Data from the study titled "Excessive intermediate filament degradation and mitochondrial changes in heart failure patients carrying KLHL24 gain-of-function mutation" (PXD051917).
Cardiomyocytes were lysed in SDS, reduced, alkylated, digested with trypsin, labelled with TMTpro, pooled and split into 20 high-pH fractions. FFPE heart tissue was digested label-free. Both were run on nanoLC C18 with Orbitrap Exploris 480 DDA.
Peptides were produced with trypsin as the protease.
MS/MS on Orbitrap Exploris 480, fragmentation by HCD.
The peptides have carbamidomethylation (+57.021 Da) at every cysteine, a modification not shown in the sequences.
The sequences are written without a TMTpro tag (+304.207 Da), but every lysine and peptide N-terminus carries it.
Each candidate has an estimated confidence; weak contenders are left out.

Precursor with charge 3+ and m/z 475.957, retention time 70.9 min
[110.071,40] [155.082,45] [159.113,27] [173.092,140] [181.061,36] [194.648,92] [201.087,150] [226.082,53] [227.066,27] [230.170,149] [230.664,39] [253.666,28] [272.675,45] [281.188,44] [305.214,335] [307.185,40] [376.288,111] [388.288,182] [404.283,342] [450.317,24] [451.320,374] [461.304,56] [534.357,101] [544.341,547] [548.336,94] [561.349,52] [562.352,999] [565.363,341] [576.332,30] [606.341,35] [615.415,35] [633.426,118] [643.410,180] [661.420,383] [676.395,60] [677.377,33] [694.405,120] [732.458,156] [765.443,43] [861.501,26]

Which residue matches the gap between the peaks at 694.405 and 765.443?
gap=71.038; residue=alanine (A); residue mass=71.037

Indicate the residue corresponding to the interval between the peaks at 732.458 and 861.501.
The spacing comes out at 129.043. That corresponds to glutamate (E), residue mass 129.043.

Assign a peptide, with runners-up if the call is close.
VASVAENK
Est. probability: 99%

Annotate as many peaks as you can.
{"int(AE-CO)": 173.09, "int(AE)": 201.09, "cleaved tag": 305.21, "a1": 376.29, "b1": 404.28, "y1": 451.32, "a3": 534.36, "b3-H2O": 544.34, "y2-NH3": 548.34, "b3": 562.35, "y2": 565.36, "a4": 633.43, "b4-H2O": 643.41, "b4": 661.42, "y3-H2O": 676.40, "y3-NH3": 677.38, "y3": 694.41, "b5": 732.46, "y4": 765.44, "b6": 861.50}

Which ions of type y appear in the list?
y1, y2, y3 and y4.

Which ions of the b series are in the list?
b1, b3, b4, b5 and b6.